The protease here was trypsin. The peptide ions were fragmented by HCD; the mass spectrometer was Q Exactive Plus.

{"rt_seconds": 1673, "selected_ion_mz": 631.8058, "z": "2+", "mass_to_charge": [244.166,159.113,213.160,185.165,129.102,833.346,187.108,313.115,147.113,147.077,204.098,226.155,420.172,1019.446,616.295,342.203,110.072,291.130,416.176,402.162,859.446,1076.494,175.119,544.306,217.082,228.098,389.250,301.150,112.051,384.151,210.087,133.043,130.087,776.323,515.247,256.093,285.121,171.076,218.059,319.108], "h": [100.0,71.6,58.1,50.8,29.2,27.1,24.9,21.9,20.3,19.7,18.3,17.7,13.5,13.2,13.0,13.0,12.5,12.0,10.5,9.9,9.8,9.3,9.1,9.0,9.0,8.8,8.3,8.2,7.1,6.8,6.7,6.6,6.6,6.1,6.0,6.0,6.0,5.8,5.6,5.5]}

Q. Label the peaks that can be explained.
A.
147.113: y1+ +K
244.166: y2+ +P
544.306: y5+ +GKD
859.446: y8+ +TVD
1076.494: y10+ +GC(+57.02)
187.108: b2+ +SV
776.323: b8+
1019.446: b10+ +KD
129.102: y1-H2O+
130.087: y1-NH3+
226.155: y2-H2O+
159.113: a2+
301.150: int DGK
319.108: int GC(+57.02)T
416.176: int DGKD
133.043: immonium C(cam)

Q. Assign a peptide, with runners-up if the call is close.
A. SVGC(+57.02)TVDGKDPK
Match confidence: 99%
Alternative assignments: n/a